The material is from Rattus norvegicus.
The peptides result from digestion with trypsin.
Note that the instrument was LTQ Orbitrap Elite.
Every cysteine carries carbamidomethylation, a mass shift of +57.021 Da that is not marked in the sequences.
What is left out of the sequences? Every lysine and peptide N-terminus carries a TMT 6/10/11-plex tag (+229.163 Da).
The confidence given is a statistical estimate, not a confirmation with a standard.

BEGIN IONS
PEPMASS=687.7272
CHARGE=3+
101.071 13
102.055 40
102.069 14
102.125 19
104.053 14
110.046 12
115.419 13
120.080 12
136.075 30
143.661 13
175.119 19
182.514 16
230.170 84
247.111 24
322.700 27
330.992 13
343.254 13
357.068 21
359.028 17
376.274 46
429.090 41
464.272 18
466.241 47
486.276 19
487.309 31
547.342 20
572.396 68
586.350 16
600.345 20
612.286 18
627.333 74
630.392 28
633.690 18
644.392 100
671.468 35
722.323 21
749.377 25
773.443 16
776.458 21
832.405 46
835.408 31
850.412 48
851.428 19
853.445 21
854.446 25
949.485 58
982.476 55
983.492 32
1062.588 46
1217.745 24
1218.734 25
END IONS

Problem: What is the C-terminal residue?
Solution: Lysine (K)

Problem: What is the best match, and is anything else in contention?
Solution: {"QDFETVLLLEPGNK": 0.99}

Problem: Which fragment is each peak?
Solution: y4+ 644.392; tag ion 230.170; b6+ 949.485; b5+ 850.412; b7+ 1062.588; y1+ 376.274; b5-H2O+ 832.405; Imm-E 102.055; y4++ 322.700; b4+ 749.377; y3+ 547.342; y5+ 773.443; Imm-Q 101.071; Imm-F 120.080

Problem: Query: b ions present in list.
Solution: b4, b5, b6 and b7.

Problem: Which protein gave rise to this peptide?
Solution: RNA polymerase II-associated protein 3 (Rpap3, Q68FQ7), residues 371 to 384; number of other genes with the same peptide: 1.

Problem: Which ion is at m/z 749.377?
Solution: Peak at m/z 749.377, assigned b4+: the first 4 residues (QDFE), charge 1+.

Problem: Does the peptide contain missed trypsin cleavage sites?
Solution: None present.